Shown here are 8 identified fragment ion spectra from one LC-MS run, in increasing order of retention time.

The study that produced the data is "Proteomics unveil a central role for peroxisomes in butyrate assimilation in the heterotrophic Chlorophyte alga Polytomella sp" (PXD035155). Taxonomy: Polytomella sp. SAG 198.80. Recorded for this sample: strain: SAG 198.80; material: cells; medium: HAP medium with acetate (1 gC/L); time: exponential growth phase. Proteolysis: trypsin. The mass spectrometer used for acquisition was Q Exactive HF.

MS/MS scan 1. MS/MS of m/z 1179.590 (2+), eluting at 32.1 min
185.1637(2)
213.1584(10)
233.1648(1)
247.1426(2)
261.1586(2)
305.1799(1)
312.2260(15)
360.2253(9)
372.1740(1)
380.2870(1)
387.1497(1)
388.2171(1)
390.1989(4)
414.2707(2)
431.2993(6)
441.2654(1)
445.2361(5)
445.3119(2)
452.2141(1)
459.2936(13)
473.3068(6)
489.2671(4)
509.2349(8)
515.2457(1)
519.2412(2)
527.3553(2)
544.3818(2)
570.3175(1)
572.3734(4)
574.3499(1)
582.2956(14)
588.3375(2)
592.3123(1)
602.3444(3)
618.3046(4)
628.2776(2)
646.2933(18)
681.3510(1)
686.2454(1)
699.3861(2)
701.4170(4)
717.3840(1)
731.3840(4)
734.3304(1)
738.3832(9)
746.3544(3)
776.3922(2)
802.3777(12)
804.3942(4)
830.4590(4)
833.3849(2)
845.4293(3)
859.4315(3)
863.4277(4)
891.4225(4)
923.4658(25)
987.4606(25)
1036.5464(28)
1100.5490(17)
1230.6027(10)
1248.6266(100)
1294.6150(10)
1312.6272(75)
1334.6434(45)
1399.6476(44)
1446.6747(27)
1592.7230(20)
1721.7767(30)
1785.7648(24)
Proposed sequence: VLVFIEEQSPDIGQGVHGM(ox)GTK selected as M+1 - 0.95
Mods: oxidation on M19
Calculated monoisotopic mass: 2356.1733 Da
Share of listed intensity explained: 69%
Source protein: S-adenosylmethionine synthase (PPAR00522_LOCUS7771, A0A7S0YBR9)
Protein positions: 95-116
Fragment annotation: 185.1637 a2, 213.1584 b2, 305.1799 y3, 312.2260 b3, 360.2253 int(LVF), 372.1740 int(IEE), 387.1497 int(EEQ), 388.2171 y4-CH4SO, 390.1989 int(FIE), 431.2993 a4, 445.2361 y5-CH4SO, 452.2141 y4, 459.2936 b4, 473.3068 int(LVFI), 489.2671 int(VFIE), 509.2349 y5, 519.2412 int(FIEE), 544.3818 a5, 572.3734 b5, 582.2956 y6-CH4SO, 628.2776 y6-H2O, 646.2933 y6, 701.4170 b6, 738.3832 y8-CH4SO, 802.3777 y8, 830.4590 b7, 923.4658 y10-CH4SO, 987.4606 y10, 1036.5464 y11-CH4SO, 1100.5490 y11, 1248.6266 y13-CH4SO, 1294.6150 y13-H2O, 1312.6272 y13, 1399.6476 y14

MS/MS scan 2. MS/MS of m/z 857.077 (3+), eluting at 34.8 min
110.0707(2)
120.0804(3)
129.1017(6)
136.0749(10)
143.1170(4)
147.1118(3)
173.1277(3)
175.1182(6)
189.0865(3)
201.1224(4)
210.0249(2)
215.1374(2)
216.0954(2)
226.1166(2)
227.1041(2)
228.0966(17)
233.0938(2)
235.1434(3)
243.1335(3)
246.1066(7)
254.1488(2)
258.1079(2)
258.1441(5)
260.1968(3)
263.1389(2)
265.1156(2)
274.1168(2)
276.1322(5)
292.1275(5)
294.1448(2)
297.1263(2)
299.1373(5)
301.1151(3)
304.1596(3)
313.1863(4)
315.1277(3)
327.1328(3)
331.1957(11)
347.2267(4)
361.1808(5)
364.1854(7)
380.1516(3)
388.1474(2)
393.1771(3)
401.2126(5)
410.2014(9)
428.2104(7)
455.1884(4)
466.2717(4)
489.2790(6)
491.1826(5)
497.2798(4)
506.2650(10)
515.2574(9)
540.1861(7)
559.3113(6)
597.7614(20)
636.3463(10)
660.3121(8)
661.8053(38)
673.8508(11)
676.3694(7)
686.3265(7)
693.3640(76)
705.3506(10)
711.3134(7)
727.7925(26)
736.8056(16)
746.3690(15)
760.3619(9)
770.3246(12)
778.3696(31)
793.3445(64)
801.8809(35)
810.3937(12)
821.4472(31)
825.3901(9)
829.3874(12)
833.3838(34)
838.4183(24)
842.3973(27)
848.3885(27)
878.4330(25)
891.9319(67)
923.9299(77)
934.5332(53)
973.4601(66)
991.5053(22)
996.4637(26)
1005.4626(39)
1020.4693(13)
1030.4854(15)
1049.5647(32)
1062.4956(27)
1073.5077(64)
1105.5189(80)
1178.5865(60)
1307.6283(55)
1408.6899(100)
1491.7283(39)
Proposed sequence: STGISLYYQM(ox)TEEDLKGFKGER selected as M+1 - 0.99
Mods: oxidation on M10
Calculated monoisotopic mass: 2567.2214 Da
Share of listed intensity explained: 52%
Source protein: Elongation factor Tu, chloroplastic (PPAR00522_LOCUS3207, A0A6U0UDS7)
Protein positions: 72-93
Fragment annotation: 120.0804 imm(F), 136.0749 imm(Y), 173.1277 int(IS-CO), 175.1182 y1, 189.0865 b2, 201.1224 int(IS), 228.0966 b3-H2O, 246.1066 b3, 258.1441 int(GIS), 292.1275 int(YQ), 299.1373 int(YY-CO), 304.1596 y2, 327.1328 int(YY), 361.1808 y3, 364.1854 int(SLY), 428.2104 b5-H2O, 455.1884 int(YYQ), 489.2790 y4, 559.3113 b6, 636.3463 y5, 693.3640 y6, 746.3690 y13-CH4SO^2, 778.3696 y13^2, 833.3838 y14-H2O^2, 842.3973 y14^2, 891.9319 y15-CH4SO^2, 923.9299 y15^2, 934.5332 y8, 973.4601 y16-CH4SO^2, 996.4637 b9-NH3, 1005.4626 y16^2, 1049.5647 y9, 1105.5189 y18^2, 1408.6899 y12, 1491.7283 y13-CH4SO

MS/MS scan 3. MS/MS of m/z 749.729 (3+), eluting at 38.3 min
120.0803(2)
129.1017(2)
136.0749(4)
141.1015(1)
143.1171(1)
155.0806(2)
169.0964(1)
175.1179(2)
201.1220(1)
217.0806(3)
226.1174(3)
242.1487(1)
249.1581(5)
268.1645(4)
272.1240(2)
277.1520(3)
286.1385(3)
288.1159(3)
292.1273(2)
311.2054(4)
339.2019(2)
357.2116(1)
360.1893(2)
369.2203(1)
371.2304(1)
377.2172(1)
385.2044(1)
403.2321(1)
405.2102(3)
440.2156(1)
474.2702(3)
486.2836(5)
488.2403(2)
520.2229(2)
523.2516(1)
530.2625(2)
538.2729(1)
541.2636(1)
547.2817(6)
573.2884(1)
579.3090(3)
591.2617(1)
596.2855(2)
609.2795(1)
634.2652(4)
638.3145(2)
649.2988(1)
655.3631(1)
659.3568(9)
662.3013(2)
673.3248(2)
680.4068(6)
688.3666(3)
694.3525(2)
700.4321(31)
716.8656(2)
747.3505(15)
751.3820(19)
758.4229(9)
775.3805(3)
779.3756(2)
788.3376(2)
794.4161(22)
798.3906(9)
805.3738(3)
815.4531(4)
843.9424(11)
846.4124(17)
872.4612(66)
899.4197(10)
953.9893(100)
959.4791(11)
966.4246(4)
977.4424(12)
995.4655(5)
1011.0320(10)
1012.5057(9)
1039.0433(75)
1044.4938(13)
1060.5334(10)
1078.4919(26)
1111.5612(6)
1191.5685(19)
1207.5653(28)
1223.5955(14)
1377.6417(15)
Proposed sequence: APGLYGVSLTEADRDPTLLTR selected as M+2 - 0.99
Mods: none
Calculated monoisotopic mass: 2244.1750 Da
Share of listed intensity explained: 50%
Source protein: RNA helicase (PPAR00522_LOCUS1280, A0A7S0UNA4)
Protein positions: 592-612
Fragment annotation: 136.0749 imm(Y), 141.1015 a2, 155.0806 int(PG), 169.0964 b2, 175.1179 y1, 201.1220 int(SL), 226.1174 b3, 249.1581 int(LY-CO), 268.1645 int(PGL), 277.1520 int(LY), 311.2054 a4, 339.2019 b4, 357.2116 int(GVSL), 486.2836 y8^2, 579.3090 y10^2, 694.3525 y12^2, 700.4321 y6, 794.4161 y14^2, 815.4531 y7, 843.9424 y15^2, 872.4612 y16^2, 953.9893 y17^2, 1039.0433 y19^2

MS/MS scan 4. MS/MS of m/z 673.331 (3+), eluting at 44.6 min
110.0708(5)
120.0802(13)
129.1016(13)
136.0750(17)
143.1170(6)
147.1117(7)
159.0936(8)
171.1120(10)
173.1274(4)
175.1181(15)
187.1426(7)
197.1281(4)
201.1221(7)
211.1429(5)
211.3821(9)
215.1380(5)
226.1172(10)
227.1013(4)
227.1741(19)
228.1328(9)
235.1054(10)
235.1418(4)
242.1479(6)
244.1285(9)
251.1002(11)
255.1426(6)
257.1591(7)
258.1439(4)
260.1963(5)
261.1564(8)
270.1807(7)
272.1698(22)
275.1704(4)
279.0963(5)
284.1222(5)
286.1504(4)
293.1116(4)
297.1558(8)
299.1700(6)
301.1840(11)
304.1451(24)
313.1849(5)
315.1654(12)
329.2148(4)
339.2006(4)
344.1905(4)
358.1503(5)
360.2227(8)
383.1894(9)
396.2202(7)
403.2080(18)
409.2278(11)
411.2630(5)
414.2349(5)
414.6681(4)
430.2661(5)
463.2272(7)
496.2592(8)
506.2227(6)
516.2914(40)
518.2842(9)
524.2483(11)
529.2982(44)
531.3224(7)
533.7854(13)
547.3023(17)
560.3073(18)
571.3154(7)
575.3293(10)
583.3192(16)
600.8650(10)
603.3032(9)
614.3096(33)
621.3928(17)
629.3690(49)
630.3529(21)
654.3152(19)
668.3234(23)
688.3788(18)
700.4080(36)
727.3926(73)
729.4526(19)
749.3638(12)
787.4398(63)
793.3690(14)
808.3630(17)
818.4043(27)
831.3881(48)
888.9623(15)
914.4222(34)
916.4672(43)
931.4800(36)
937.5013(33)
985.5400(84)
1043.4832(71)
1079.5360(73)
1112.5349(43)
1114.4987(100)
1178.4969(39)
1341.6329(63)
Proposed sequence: GSVAVVVGGIAEM(ox)YMQHPR selected as M+1 - 0.90
Mods: oxidation on M13
Calculated monoisotopic mass: 2015.9921 Da
Share of listed intensity explained: 25%
Source protein: Acyltransferase (PPAR00522_LOCUS7113, A0A7S0YBA9)
Protein positions: 182-200
Fragment annotation: 110.0708 imm(H), 136.0750 imm(Y), 175.1181 y1, 226.1172 b3-H2O, 244.1285 b3, 255.1426 y2-NH3, 272.1698 y2, 297.1558 b4-H2O, 315.1654 b4, 396.2202 b5-H2O, 409.2278 y3, 414.2349 b5, 668.3234 y5, 793.3690 y14-H2O^2, 831.3881 y6, 914.4222 y7-CH4SO, 1114.4987 y9-CH4SO, 1178.4969 y9, 1341.6329 y12-CH4SO

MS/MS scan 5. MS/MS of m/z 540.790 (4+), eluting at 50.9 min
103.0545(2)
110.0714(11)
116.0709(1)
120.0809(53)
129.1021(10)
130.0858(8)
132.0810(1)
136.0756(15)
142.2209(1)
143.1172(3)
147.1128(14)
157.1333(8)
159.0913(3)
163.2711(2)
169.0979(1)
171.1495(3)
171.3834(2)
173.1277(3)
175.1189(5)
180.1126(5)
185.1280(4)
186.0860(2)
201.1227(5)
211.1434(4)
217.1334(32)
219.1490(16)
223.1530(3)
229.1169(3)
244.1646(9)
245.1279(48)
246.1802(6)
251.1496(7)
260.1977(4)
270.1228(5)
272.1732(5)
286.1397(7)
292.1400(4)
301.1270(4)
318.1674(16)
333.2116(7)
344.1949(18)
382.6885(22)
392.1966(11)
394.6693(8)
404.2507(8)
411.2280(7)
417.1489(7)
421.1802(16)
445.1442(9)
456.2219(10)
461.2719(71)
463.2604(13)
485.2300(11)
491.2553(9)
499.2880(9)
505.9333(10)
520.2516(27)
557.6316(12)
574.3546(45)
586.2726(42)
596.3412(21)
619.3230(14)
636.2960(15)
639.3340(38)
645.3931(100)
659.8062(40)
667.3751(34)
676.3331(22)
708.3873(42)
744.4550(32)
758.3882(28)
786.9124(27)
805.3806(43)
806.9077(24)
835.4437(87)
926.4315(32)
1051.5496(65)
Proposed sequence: FPFVPGHEVVGEVVAIGASVK plus a sodium ion in place of a proton (+21.982 Da), site not determined - 0.90
Source protein: Enoyl reductase (ER) domain-containing protein (PPAR00522_LOCUS15430, A0A7S0VAU5)
Protein positions: 137-157
Fragment annotation: 110.0714 imm(H), 120.0809 imm(F), 129.1021 y1-H2O, 130.0858 y1-NH3, 147.1128 y1, 157.1333 int(AI-CO), 185.1280 int(AI), 201.1227 int(EV-CO), 217.1334 a2, 229.1169 int(EV), 245.1279 b2, 246.1802 y2, 292.1400 int(PGH), 333.2116 y3, 344.1949 int(PFV), 392.1966 b3, 404.2507 y4, 421.1802 int(PGHE), 456.2219 b8^2, 461.2719 y5, 505.9333 y15^3, 520.2516 int(PGHEV), 574.3546 y6, 639.3340 y19^3, 645.3931 y7, 744.4550 y8, 758.3882 b14^2, 786.9124 y16^2, 835.4437 y17^2

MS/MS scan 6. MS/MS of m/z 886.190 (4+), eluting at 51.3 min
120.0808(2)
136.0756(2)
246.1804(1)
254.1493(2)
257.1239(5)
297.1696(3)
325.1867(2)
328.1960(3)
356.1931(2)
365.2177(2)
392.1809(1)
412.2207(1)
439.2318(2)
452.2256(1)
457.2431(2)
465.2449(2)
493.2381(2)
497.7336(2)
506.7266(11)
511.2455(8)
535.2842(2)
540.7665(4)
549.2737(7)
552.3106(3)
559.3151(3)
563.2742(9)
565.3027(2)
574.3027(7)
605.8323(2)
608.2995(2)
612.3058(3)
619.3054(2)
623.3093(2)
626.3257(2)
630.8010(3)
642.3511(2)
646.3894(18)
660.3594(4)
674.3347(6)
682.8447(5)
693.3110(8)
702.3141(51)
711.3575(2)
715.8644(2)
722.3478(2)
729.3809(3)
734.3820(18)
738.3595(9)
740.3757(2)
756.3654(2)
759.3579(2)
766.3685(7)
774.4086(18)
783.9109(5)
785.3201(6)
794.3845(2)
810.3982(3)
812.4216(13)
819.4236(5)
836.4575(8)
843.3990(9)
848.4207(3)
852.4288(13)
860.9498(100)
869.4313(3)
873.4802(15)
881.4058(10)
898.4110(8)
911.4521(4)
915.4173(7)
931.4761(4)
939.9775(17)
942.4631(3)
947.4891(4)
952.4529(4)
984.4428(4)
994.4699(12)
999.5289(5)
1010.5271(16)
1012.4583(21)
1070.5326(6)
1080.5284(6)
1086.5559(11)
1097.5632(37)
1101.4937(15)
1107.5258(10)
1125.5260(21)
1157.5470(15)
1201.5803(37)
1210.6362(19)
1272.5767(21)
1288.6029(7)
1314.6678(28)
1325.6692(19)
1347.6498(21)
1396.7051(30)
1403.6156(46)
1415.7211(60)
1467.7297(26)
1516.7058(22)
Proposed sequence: MN(deam)SQVSHLNLYDLFGTPGVAADISHVNTNAQVK - 0.90
Mods: deamidation on N2
Calculated monoisotopic mass: 3540.7307 Da
Share of listed intensity explained: 61%
Source protein: Malate dehydrogenase (PPAR00522_LOCUS17819, A0A6U0Y689)
Protein positions: 46-78
Fragment annotation: 120.0808 imm(F), 136.0756 imm(Y), 246.1804 y2, 254.1493 int(PGV), 325.1867 int(PGVA), 392.1809 int(LYD), 452.2256 int(QVSH), 506.7266 b9^2, 511.2455 int(PGVAAD), 540.7665 y10-NH3^2, 559.3151 y5, 563.2742 b10^2, 574.3027 y17^3, 605.8323 y11^2, 642.3511 y6-H2O, 660.3594 y6, 693.3110 b12-H2O^2, 702.3141 b12^2, 734.3820 y14^2, 774.4086 y7, 783.9109 y15^2, 785.3201 b7, 812.4216 y16^2, 852.4288 y17-NH3^2, 860.9498 y17^2, 873.4802 y8, 898.4110 b8, 931.4761 y19-NH3^2, 939.9775 y19^2, 1010.5271 y9, 1012.4583 b9, 1080.5284 y10-NH3, 1097.5632 y10, 1107.5258 b10-H2O, 1125.5260 b10, 1157.5470 b22-H2O^2, 1210.6362 y11, 1288.6029 b11, 1325.6692 y12, 1396.7051 y13, 1403.6156 b12, 1467.7297 y14, 1516.7058 b13

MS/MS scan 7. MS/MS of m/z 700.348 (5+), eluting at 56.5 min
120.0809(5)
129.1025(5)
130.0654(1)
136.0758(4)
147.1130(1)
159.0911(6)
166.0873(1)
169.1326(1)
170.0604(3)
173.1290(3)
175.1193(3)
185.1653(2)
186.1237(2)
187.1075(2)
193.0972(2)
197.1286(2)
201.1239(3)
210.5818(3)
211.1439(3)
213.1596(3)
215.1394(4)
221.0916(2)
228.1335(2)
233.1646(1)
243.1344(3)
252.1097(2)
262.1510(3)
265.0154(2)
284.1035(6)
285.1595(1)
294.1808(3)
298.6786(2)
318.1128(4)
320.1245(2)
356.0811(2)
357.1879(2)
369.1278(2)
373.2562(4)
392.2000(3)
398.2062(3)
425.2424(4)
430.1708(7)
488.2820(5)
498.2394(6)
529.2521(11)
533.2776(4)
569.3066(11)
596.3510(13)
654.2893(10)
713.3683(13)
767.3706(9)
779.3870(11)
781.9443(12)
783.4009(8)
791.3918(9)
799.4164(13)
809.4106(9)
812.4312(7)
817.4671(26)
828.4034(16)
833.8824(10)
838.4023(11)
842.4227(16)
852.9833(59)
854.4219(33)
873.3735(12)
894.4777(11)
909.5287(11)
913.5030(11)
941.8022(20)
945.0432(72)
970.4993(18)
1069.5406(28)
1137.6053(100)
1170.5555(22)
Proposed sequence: WNEIMADIEAGKFGDKDYFKPLVDAIHNMK selected as M+2 - 0.90
Mods: none
Calculated monoisotopic mass: 3494.7003 Da
Share of listed intensity explained: 30%
Source protein: Alpha-1,4 glucan phosphorylase (PPAR00522_LOCUS10682, A0A7S0V133)
Protein positions: 781-810
Fragment annotation: 120.0809 imm(F), 129.1025 y1-H2O, 136.0758 imm(Y), 147.1130 y1, 159.0911 imm(W), 284.1035 b2-NH3, 318.1128 int(MAD), 320.1245 int(FGD), 357.1879 y6^2, 392.2000 y3, 430.1708 b3, 529.2521 y4, 569.3066 y10^2, 713.3683 y6, 828.4034 y7, 1069.5406 y18^2, 1137.6053 y10

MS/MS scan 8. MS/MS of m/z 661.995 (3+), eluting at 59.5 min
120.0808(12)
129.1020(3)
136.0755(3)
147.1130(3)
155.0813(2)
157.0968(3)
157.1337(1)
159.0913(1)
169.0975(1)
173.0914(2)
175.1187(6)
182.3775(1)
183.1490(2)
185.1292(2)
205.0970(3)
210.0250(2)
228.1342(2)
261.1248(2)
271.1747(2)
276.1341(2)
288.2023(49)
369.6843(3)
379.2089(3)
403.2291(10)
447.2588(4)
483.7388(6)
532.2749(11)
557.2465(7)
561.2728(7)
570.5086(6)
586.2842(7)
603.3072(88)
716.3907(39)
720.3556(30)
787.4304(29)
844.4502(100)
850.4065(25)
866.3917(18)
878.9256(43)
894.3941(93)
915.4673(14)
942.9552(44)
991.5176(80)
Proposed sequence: VGAGPYPTEVFGALAEDLR, carrying a sodium ion in place of a proton (+21.982 Da) at an undetermined site - 0.90
Source protein: Adenylosuccinate synthetase (PPAR00522_LOCUS1097, A0A7S0UPU2)
Protein positions: 321-339
Fragment annotation: 120.0808 imm(F), 129.1020 a2, 136.0755 imm(Y), 155.0813 int(GP), 157.0968 b2, 157.1337 int(AL-CO), 175.1187 y1, 185.1292 int(AL), 205.0970 int(FG), 228.1342 b3, 261.1248 int(PY), 271.1747 y2-NH3, 276.1341 int(FGA), 288.2023 y2, 403.2291 y3, 532.2749 y4, 586.2842 y5-NH3, 603.3072 y5, 716.3907 y6, 720.3556 y13^2, 787.4304 y7, 844.4502 y8, 878.9256 y16^2, 894.3941 b9, 942.9552 y18^2, 991.5176 y9